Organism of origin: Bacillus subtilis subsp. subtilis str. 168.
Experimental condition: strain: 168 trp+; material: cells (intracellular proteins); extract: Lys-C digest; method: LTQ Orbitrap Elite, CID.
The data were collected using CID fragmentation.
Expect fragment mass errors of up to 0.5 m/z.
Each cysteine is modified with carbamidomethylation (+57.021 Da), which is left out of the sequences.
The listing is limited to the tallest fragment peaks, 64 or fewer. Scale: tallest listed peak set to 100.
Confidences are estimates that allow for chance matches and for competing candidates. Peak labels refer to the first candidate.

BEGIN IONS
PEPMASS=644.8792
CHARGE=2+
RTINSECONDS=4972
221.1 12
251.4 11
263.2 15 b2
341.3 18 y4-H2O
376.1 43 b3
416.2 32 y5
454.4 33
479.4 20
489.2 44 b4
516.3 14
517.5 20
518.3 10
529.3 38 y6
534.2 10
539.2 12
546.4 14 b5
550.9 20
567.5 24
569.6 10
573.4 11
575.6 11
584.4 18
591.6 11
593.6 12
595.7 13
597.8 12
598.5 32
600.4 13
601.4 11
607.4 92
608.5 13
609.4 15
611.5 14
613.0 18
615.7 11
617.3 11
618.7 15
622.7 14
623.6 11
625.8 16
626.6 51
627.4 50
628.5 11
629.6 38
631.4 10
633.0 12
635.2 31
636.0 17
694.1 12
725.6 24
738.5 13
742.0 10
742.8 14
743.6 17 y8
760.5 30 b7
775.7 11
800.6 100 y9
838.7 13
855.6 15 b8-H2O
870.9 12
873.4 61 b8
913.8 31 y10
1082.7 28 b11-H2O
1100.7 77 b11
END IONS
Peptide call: DFLIGTLIGGIIG
Certainty: almost certain
Modifications: none; Elemental formula: C61H101N13O17; Precursor mass error: +0.0 ppm; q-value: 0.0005; Source protein: Uncharacterized protein YtxH (ytxH, P40780); Location: 10-22; Protein's organism: Bacillus subtilis